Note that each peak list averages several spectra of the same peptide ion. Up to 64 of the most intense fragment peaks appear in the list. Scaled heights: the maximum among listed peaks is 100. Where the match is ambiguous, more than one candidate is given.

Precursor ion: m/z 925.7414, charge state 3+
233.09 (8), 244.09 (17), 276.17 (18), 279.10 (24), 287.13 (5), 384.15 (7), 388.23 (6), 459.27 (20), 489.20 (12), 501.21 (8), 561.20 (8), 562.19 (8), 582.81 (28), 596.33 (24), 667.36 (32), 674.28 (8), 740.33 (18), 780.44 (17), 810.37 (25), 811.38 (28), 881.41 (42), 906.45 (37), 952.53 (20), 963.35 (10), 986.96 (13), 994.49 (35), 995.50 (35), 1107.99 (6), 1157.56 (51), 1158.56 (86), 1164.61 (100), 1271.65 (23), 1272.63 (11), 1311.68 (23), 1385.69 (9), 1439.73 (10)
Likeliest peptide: SAQDSAEN[Deamidated]C[Carbamidomethyl]PSGMQFPDTAIAHANVR
P(correct): 0.90
PTMs: deamidation on N8 and carbamidomethylation on C9; Theoretical neutral mass: 2774.2024 Da; Intensity explained: 44%; Backbone bonds with an ion: 12 of 25; Protein: Protein YjdN (yjdN, P16681); Location: 40-65; Order not shown by the fragments: S1-Q3, D4-S5, A6-C9, P10-M13, P16-D17, T18-A19, N24-R26
Matched peaks:
388.23: y3
459.27: y4
596.33: y5
667.36: y6
780.44: y7
952.53: y9
1164.61: y11
582.81: y11(2+)
1311.68: y12
1439.73: y13
906.45: y17(2+)
287.13: b3
489.20: b5
384.15: b4-18
244.09: QD internal
501.21: PSGMQ internal

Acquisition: Organism of origin: Escherichia coli. How were the ions fragmented? By HCD.